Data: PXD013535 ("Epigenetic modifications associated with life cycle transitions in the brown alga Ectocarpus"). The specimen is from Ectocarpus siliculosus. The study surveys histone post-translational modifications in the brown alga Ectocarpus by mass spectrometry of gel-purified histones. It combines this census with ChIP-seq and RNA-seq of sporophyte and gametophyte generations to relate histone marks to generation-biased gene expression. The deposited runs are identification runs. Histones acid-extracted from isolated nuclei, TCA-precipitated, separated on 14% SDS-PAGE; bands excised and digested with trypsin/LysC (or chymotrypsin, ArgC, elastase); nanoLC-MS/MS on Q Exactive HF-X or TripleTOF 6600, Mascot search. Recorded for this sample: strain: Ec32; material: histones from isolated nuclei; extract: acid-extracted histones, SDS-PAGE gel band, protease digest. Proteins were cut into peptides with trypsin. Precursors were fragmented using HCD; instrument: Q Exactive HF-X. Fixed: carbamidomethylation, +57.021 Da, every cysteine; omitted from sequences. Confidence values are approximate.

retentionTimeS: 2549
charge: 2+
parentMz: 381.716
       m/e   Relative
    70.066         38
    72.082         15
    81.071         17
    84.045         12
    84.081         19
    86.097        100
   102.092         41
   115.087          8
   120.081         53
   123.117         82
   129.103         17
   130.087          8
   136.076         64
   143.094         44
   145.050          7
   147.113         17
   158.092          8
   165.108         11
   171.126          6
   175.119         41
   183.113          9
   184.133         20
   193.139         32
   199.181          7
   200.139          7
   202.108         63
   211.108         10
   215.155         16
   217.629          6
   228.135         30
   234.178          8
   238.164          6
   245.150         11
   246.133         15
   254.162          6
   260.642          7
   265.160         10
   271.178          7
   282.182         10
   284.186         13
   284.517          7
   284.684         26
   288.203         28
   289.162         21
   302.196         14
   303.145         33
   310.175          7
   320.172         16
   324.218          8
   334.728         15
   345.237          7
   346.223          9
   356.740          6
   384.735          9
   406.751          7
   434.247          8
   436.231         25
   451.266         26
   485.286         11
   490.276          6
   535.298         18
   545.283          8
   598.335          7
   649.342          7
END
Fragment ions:
* 175.119 = y1 +R
* 289.162 = y3 +GG
* 436.231 = y4 +F
* 535.298 = y5 +V
* 649.342 = y6 +N
* 228.135 = b2 +LN
* 158.092 = y1-NH3
* 211.108 = b2-NH3
* 310.175 = b3-NH3
* 200.139 = a2
* 72.082 = immonium V
* 86.097 = immonium L/I
* 120.081 = immonium F
Proposed peptide: LNVFGGR (0.99)
Elemental formula: C34H55N11O9; Monoisotopic mass: 761.4184 Da; Matched intensity: 28%; Protein match: Thioredoxin domain-containing protein (Esi_0018_0136, D7FNN2); Protein positions: 195-201; Organism: Ectocarpus siliculosus; Precursor neutral mass: 761.417 Da; Stretches of unproven order: none